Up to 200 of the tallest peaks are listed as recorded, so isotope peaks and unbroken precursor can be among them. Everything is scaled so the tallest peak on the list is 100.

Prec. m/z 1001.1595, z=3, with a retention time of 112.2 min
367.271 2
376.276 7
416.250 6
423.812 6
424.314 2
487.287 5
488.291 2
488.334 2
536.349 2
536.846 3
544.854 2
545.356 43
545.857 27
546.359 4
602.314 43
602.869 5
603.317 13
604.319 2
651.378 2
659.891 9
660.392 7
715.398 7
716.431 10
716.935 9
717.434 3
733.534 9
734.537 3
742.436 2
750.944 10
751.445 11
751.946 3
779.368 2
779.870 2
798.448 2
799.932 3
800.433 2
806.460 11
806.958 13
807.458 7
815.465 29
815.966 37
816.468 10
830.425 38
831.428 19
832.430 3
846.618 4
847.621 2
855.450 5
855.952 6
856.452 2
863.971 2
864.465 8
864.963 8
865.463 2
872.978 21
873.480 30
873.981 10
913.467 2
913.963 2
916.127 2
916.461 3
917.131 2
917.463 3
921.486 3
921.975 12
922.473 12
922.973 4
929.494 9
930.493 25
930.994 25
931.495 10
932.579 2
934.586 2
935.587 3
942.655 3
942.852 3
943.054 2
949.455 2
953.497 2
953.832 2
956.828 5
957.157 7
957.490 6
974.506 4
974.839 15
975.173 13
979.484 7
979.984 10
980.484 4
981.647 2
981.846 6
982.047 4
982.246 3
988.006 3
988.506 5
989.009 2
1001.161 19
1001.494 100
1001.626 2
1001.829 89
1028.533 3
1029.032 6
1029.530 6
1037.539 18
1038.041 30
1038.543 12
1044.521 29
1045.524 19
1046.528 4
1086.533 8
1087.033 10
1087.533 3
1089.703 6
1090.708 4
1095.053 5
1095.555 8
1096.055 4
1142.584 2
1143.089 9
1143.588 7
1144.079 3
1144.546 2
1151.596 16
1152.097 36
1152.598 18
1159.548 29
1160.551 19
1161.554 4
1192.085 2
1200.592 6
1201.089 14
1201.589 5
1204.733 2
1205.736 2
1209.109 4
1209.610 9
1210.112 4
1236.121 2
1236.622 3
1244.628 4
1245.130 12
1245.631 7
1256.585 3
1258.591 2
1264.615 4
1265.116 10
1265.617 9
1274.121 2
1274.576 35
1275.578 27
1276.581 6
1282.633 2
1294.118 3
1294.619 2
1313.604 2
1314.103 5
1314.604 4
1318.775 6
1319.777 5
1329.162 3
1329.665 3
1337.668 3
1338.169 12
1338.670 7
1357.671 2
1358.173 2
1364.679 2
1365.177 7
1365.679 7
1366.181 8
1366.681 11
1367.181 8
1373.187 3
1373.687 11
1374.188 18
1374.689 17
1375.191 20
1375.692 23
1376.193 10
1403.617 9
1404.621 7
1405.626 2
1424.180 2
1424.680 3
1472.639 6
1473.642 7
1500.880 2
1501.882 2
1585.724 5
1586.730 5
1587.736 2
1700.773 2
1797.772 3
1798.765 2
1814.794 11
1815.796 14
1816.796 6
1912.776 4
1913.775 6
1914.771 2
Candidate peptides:
- [TMT6plex]-WADIDVDDDES[Phospho]INDNEIK[TMT6plex]K[TMT6plex]	secure
Error: -0.2 ppm
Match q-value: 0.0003
Source protein: Eukaryotic translation initiation factor 3 subunit G (PF3D7_0815600, Q8IAZ3)
Taxon: Plasmodium falciparum
Measured neutral mass: 3000.457 Da
Stretches of unproven order: none
Explained peaks: 545.36 (y5²⁺), 602.31 (b3), 830.43 (b5), 815.97 (y10-H3PO4²⁺ M+1), 1152.10 (y16-H3PO4²⁺ M+1), 1274.58 (b9), 1038.04 (y14-H3PO4²⁺ M+1), 873.48 (y11-H3PO4²⁺ M+1), 1044.52 (b7), 815.47 (y10-H3PO4²⁺), 1159.55 (b8), 1275.58 (b9 M+1), 545.86 (y5²⁺ M+1), 930.49 (y12-H3PO4²⁺), 930.99 (y12-H3PO4²⁺ M+1), 872.98 (y11-H3PO4²⁺), 1160.55 (b8 M+1), 1001.16 (precursor³⁺), 1045.52 (b7 M+1), 831.43 (b5 M+1), 1152.60 (y16-H3PO4²⁺ M+2), 1037.54 (y14-H3PO4²⁺), 1151.60 (y16-H3PO4²⁺), 1815.80 (b14-H3PO4 M+1), 1201.09 (y16²⁺ M+1), 603.32 (b3 M+1), 921.98 (y11²⁺), 922.47 (y11²⁺ M+1), 1038.54 (y14-H3PO4²⁺ M+2), 751.45 (y9-H3PO4²⁺ M+1), 1814.79 (b14-H3PO4), 816.47 (y10-H3PO4²⁺ M+2), 750.94 (y9-H3PO4²⁺), 1087.03 (y14²⁺ M+1), 931.50 (y12-H3PO4²⁺ M+2), 716.43 (y8²⁺), 979.98 (y12²⁺ M+1), 1265.12 (b18-H3PO4²⁺ M+1), 873.98 (y11-H3PO4²⁺ M+2), 929.49 (b6), 659.89 (y7²⁺), 716.94 (y8²⁺ M+1), 733.53 (y2), 1209.61 (y17-H3PO4²⁺ M+1), 1265.62 (b18-H3PO4²⁺ M+2), 1403.62 (b10), 1095.56 (y15-H3PO4²⁺ M+1), 1086.53 (y14²⁺), 660.39 (y7²⁺ M+1), 1404.62 (b10 M+1), 715.40 (b4), 979.48 (y12²⁺), 376.28 (y1), 1473.64 (b11-H3PO4 M+1), 1089.70 (y5), 416.25 (b1), 1200.59 (y16²⁺), 1276.58 (b9 M+2), 423.81 (y3²⁺), 1472.64 (b11-H3PO4), 1318.78 (y7), 1913.78 (b14 M+1), 855.95 (y10-H2O²⁺ M+1), 1816.80 (b14-H3PO4 M+2), 1586.73 (b12-H3PO4 M+1), 1201.59 (y16²⁺ M+2), 1314.10 (b18²⁺ M+1), 1095.05 (y15-H3PO4²⁺), 988.51 (y13-H3PO4²⁺ M+1), 855.45 (y10-H2O²⁺), 1585.72 (b12-H3PO4), 487.29 (b2), 602.87 (y6²⁺), 1319.78 (y7 M+1), 546.36 (y5²⁺ M+2), 846.62 (y3), 1096.06 (y15-H3PO4²⁺ M+2), 1210.11 (y17-H3PO4²⁺ M+2), 1314.60 (b18²⁺ M+2), 1161.55 (b8 M+2), 1912.78 (b14), 922.97 (y11²⁺ M+2), 1090.71 (y5 M+1), 1209.11 (y17-H3PO4²⁺), 1244.63 (y18-H3PO4²⁺), 980.48 (y12²⁺ M+2), 1046.53 (b7 M+2), 1264.62 (b18-H3PO4²⁺), 1087.53 (y14²⁺ M+2), 988.01 (y13-H3PO4²⁺), 734.54 (y2 M+1), 751.95 (y9-H3PO4²⁺ M+2), 832.43 (b5 M+2), 536.85 (y5-NH3²⁺), 799.93 (y9²⁺), 717.43 (y8²⁺ M+2), 1914.77 (b14 M+2), 367.27 (y2²⁺), 1204.73 (y6), 856.45 (y10-H2O²⁺ M+2), 424.31 (y3²⁺ M+1), 1500.88 (y9-H3PO4), 536.35 (y5-H2O²⁺), 800.43 (y9²⁺ M+1), 488.33 (y4²⁺), 1587.74 (b12-H3PO4 M+2), 1405.63 (b10 M+2), 604.32 (b3 M+2), 847.62 (y3 M+1), 1501.88 (y9-H3PO4 M+1), 651.38 (y7-NH3²⁺), 1313.60 (b18²⁺), 1205.74 (y6 M+1), 488.29 (b2 M+1), 989.01 (y13-H3PO4²⁺ M+2)

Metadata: This sample is of Plasmodium falciparum 3D7 origin. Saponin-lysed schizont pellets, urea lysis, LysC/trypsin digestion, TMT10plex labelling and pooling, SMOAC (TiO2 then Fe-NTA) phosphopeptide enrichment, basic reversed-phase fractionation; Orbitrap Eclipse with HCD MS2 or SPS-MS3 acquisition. Conditions of this sample: strain: 3D7 DiCre PP7-HA:loxP; material: schizonts (saponin-lysed parasite pellet); medium: RPMI 1640 with Albumax II in human erythrocytes; extract: SMOAC phosphopeptide enrichment, basic reversed-phase fractionation; tmt channels: vehicle (DMSO) vs rapamycin-induced PP7 disruption, 5 each; fraction: fraction 4. The protein sample was treated with trypsin for digestion. Instrument: Orbitrap Eclipse; fragmentation: CID.